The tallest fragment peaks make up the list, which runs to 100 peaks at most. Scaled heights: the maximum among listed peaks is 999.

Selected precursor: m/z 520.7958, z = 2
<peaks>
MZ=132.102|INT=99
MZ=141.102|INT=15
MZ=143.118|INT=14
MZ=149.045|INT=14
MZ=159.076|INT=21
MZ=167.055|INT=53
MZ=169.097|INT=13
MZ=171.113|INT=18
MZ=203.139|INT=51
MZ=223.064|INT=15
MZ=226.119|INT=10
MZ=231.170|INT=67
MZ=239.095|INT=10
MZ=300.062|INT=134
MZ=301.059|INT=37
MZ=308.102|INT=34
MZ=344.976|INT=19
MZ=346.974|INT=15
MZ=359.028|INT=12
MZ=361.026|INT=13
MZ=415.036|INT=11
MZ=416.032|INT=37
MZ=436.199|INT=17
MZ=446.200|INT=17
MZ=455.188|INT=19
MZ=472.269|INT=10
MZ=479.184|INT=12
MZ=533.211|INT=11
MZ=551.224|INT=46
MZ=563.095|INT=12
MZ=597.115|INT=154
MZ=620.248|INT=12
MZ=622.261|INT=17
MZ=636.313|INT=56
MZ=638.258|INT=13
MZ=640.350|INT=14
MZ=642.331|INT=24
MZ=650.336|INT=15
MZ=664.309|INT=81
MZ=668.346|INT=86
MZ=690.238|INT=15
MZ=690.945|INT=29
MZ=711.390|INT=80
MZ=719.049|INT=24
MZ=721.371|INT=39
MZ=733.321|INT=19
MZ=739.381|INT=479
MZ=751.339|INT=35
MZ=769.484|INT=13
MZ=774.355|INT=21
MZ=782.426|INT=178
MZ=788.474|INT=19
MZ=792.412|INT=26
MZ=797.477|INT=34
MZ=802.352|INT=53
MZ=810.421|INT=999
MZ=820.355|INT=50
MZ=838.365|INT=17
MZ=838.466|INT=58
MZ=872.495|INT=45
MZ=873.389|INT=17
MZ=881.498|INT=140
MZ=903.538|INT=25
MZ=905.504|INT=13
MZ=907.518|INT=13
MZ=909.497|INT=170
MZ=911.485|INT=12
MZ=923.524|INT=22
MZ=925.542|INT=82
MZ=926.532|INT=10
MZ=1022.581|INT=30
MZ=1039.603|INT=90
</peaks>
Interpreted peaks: y1+ (132.10), y2+ (231.17), y9+ (872.50), b2+ (169.10), b3+ (226.12), b7+ (668.35), b8+ (739.38), b9+ (810.42), b10+ (909.50), b7-H2O+ (650.34), b8-H2O+ (721.37), b9-H2O+ (792.41), a2+ (141.10), a7+ (640.35), a8+ (711.39), a9+ (782.43), a10+ (881.50), int(AV-CO) (143.12), int(AV) (171.11)
Best match: APGARNTAAVL, high, 99%
Monoisotopic mass: 1039.5774 Da
Explained intensity: 60%
Bond coverage: 6 of 10
From protein: ATPase family gene 2 protein homolog B (AFG2B, Q9BVQ7)

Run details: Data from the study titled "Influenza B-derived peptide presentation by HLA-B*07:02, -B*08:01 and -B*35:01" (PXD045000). The sample comes from Homo sapiens. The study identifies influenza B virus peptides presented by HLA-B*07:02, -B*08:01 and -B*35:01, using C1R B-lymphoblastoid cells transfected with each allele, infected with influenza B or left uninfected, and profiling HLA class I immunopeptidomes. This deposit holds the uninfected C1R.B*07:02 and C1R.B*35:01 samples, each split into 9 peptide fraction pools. Cryomilled cell lysis, HLA-I immunoaffinity purification with W6/32, acid elution, RP-HPLC fractionation pooled into 9 pools, iRT peptides spiked; DDA LC-MS/MS on Q Exactive Plus. Recorded for this sample: strain: C1R.B*07:02; material: B-lymphoblastoid cells; genotype: transfected with HLA-B*07:02; treatment: uninfected; extract: HLA class I peptides immunopurified with W6/32 antibody; fraction: pool 2. Data were acquired on peptides that had not been treated with a protease.